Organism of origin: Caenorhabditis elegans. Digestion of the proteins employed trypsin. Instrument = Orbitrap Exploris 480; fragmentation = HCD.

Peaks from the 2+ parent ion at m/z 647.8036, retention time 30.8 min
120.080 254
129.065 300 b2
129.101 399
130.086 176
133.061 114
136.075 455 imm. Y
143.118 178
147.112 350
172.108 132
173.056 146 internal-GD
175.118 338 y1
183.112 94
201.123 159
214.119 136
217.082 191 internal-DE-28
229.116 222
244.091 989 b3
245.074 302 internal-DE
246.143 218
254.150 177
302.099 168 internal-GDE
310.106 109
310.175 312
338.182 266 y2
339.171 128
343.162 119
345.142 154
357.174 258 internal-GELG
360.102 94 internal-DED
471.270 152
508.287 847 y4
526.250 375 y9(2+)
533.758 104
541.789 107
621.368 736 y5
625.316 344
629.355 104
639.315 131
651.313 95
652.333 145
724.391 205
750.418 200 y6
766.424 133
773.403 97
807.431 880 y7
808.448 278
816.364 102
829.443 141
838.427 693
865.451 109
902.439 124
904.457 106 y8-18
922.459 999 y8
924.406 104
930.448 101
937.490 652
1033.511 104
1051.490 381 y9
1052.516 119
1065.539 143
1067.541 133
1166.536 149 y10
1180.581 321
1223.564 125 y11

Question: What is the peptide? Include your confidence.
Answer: AGDEDGELGLYR, good